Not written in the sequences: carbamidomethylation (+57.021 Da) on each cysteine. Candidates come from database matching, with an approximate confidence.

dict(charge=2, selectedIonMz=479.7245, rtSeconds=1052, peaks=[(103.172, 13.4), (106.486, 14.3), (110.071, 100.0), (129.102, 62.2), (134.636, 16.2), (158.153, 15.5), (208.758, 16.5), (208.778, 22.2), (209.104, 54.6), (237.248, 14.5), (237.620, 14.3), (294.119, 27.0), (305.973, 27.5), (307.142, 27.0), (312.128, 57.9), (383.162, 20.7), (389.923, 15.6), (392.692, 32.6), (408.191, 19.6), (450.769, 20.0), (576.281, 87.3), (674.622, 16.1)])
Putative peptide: SSHAPATCK
Match probability: 0.99
Precursor mass error: +0.7 ppm
Backbone bonds with an ion: 5 of 8
From protein: RING finger protein 214 (RNF214, Q8ND24)
Residues: 648-656
Organism: Homo sapiens
Precursor neutral mass: 957.434 Da
Order not shown by the fragments: P5-A6, C8-K9
What each peak is: {"307.142": "y2", "408.191": "y3", "576.281": "y5", "392.692": "y7^2", "312.128": "b3", "383.162": "b4", "129.102": "y1-18", "294.119": "b3-18", "209.104": "internal HA", "110.071": "imm H"}

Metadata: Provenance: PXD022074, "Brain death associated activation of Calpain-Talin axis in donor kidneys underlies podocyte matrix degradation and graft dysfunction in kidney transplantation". Sampled organism(s): Homo sapiens. Recorded for this sample: run type: fraction series; material: kidney cortex biopsy, pooled; fraction: gel slice 09. Proteins were cut into peptides with trypsin. Which instrument? Q Exactive HF.